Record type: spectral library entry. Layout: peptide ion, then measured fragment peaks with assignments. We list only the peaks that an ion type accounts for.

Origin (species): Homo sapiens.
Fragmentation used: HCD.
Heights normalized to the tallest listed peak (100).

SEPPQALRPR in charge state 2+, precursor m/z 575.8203
157.108 1 y1-H2O
189.087 3 a2
217.082 3 b2
272.171 3 y2
323.172 1 internal PPQ
370.729 1 y6 2+
410.742 2 y7-NH3 2+
411.242 2 y3-NH3
419.256 8 y7 2+
459.269 15 y8-NH3 2+
467.782 100 y8 2+
532.300 1 y9 2+
595.369 1 y5-NH3
612.391 1 y5
740.450 1 y6
820.471 2 y7-NH3
837.503 6 y7
879.467 1 b8
917.538 2 y8-NH3
934.557 3 y8
Posterior probability: 0.99

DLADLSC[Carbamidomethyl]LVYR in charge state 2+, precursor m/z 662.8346
133.043 2 immonium C(cam)
136.076 16 immonium Y
157.133 5 internal LA-CO
158.092 3 y1-NH3
175.119 20 y1
185.128 7 internal LA
185.165 9 internal LV-CO
187.071 5 internal AD
201.123 100 a2
213.159 5 internal LV
229.118 45 b2
248.070 2 internal SC[Carbamidomethyl]
298.140 2 internal DLS-H2O
300.155 10 b3
316.147 2 internal DLS
321.155 4 y2-NH3
338.181 11 y2
361.154 5 internal LSC[Carbamidomethyl]
415.181 7 b4
437.251 6 y3
550.335 5 y4
710.364 12 y5
797.395 37 y6
910.479 23 y7
1025.505 24 y8
1096.544 23 y9
Posterior probability: 0.99

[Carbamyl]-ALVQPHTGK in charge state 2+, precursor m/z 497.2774
129.102 6 y1-H2O
130.086 4 y1-NH3
131.081 2 internal TG-CO
147.113 7 y1
159.077 3 internal TG
185.165 15 internal LV-CO
186.124 3 y2-H2O
200.139 14 a2
204.134 9 y2
207.124 7 internal PH-CO
213.160 5 internal LV
228.134 85 b2
235.119 36 internal PH
239.114 10 internal HT
270.148 2 y5 2+
287.171 9 y3-H2O
296.135 2 internal HTG
299.207 3 a3
305.182 33 y3
318.156 2 internal PHT-H2O
325.174 6 y6-H2O 2+
325.666 6 y6-NH3 2+
327.202 11 b3
336.167 8 internal PHT
341.218 3 internal LVQ
363.178 4 internal QPH
383.714 1 y7 2+
393.187 6 internal PHTG
424.230 14 y4-H2O
442.241 38 y4
462.246 3 internal VQPH
521.282 23 y5-H2O
539.294 100 y5
649.342 24 y6-H2O
650.325 37 y6-NH3
667.353 8 y6
748.410 3 y7-H2O
766.420 27 y7
879.505 8 y8
Posterior probability: 0.99

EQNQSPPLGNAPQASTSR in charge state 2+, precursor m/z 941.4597
175.120 2 y1
188.104 1 internal QS-CO
198.088 1 internal QS-H2O
216.100 1 internal QS
240.099 10 b2-H2O
243.110 13 internal QN
258.110 3 b2
262.152 3 y2
308.200 4 internal PPL
330.142 6 internal NQS
354.142 11 b3-H2O
363.200 6 y3
371.168 3 internal QNQ
372.155 2 b3
450.230 9 y4
479.265 2 internal PPLGN
482.204 7 b4-H2O
521.270 3 y5
550.303 7 internal PPLGNA
569.237 13 b5-H2O
587.243 9 b5
599.815 2 y12 2+
639.829 2 y13-NH3 2+
648.342 100 y13 2+
746.378 34 y7
817.419 12 y8
931.466 9 y9
932.457 2 parent-H2O 2+
932.957 3 parent-NH3 2+
988.486 26 y10
1136.537 2 b11
1198.620 17 y12
1278.658 5 y13-NH3
1295.677 77 y13
1382.709 22 y14
Posterior probability: 0.99